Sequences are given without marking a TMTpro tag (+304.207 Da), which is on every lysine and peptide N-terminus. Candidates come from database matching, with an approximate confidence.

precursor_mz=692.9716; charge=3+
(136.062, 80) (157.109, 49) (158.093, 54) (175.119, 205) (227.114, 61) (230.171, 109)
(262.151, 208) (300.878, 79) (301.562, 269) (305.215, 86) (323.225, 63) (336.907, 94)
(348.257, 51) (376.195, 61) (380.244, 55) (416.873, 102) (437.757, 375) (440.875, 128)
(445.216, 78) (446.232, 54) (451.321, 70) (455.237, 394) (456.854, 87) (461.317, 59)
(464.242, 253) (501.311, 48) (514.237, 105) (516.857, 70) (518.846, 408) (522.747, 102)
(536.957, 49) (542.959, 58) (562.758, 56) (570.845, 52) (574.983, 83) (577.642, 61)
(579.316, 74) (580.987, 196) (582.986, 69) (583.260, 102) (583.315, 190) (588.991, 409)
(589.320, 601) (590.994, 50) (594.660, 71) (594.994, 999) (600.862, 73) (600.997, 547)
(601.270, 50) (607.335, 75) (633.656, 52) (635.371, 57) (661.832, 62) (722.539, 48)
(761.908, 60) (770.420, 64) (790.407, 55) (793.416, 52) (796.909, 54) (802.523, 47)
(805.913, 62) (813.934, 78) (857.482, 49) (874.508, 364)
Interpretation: RGLQDGLRS[Phospho]S[Phospho]S[Phospho]NSR [fairly high]
Chemical formula: C67[13C]7H133N26[15N]2O35P3 | Theoretical neutral mass: 2075.8877 Da | Intensity explained: 21% | Bond coverage: 7 of 13 | Organism: Mus musculus | Observed mass: 2075.893 Da | Order not shown by the fragments: G2-Q4, G6-R8
Fragment ions: y1 at 175.119, y2 at 262.151, y3 at 376.195, b1 at 461.317, b4++ at 380.244, b5 at 874.508, b5++ at 437.757, b8++ at 600.862, y1-H2O at 157.109, y1-NH3 at 158.093, y4-H3PO4 at 445.216, b2-NH3 at 501.311, b5-NH3 at 857.482, b9-H3PO4++ at 635.371, tag ion at 305.215

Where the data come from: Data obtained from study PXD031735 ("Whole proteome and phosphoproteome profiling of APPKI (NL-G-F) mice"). Species: Mus musculus. Proteolytic enzyme: trypsin. The mass spectrometer used was Q Exactive HF, with HCD as the fragmentation method.